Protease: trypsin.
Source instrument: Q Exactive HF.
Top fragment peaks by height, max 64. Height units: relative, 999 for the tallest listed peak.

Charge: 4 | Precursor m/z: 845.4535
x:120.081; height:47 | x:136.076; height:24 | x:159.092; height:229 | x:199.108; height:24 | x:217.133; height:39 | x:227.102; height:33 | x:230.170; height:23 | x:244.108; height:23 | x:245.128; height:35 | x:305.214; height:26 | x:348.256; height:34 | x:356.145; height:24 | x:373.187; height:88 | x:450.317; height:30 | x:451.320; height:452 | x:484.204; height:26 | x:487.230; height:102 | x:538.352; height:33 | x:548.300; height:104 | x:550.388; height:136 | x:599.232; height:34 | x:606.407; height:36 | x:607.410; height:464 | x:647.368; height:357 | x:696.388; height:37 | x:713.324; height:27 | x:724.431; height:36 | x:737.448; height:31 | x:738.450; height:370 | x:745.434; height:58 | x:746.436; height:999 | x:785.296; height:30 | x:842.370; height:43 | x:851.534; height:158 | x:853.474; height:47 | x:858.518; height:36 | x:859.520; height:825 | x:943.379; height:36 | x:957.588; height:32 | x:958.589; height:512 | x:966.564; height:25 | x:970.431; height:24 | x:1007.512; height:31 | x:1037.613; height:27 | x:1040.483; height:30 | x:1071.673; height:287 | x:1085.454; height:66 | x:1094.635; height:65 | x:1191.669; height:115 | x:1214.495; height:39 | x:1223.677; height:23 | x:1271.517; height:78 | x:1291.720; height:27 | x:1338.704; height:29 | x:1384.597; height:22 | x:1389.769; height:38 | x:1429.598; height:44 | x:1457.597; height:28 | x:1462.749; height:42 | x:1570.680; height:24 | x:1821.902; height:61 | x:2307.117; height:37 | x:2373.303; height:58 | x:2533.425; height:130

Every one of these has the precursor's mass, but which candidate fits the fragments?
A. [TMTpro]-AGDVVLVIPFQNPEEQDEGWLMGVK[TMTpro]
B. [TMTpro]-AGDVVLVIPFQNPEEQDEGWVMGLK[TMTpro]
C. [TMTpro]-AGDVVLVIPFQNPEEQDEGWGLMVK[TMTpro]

[TMTpro]-AGDVVLVIPFQNPEEQDEGWLMGVK[TMTpro], choice A. Matched b and y ion counts: 16 for A, 13 for B and 14 for C.

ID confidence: confident, 99%
Peak assignments: b(5) 746.436; b(6) 859.520; b(7) 958.589; y(3) 607.410; y(1) 451.320; y(4) 738.450; b(4) 647.368; b(8) 1071.673; W immonium 159.092; y(5) 851.534; y(2) 550.388; b(3) 548.300; int. PFQN 487.230; int. PFQ 373.187; y(7) 1094.635; y(13) 1821.902; F immonium 120.081; int. PF-CO 217.133; int. PF 245.128; a(1) 348.256; int. PEEQD 599.232; int. PE 227.102; y(9) 1338.704; int. PFQNPE 713.324; y(6) 1037.613; intact tag 305.214; int. PEEQ 484.204; int. PE-CO 199.108; int. PEE 356.145; y(8) 1223.677; int. GW 244.108